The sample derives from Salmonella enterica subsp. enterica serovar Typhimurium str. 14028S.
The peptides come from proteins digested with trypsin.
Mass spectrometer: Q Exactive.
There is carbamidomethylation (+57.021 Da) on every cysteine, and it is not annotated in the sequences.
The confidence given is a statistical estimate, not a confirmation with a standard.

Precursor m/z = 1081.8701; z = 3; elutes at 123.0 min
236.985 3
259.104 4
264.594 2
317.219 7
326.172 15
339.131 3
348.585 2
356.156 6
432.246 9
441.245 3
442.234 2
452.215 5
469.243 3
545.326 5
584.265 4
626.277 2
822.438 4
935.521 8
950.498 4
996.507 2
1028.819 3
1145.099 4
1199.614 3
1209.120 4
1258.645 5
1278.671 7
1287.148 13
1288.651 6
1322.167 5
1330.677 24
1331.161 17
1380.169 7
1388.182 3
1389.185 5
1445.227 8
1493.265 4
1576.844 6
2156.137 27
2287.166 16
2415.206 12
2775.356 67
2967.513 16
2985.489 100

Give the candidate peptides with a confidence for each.
* SGNPLDSGTQMGAQVSHGQLETILNYIDIGK, 99%

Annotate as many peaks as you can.
259.104,b3
317.219,y3
326.172,PLD internal
339.131,b4-NH3
356.156,b4
432.246,y4
441.245,a5
452.215,b5-NH3
469.243,b5
545.326,y5
584.265,b6
822.438,y7
935.521,y8
950.498,y17^2
1199.614,y22-NH3^2
1258.645,y23^2
1278.671,y11
1287.148,y24^2
1322.167,y25-NH3^2
1330.677,y25^2
1388.182,y26^2
1493.265,y28^2
1576.844,y14
2156.137,y20
2287.166,y21
2415.206,y22
2775.356,y26
2967.513,y28-H2O
2985.489,y28

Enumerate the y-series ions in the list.
y3, y4, y5, y7, y8, y11, y14, y17, y20, y21, y22, y23, y24, y25, y26 and y28.

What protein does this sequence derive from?
Aldehyde dehydrogenase B (aldB, A0A0F6B8H4, Salmonella typhimurium), residues 336 to 366; it is shared, with other genes numbering 12.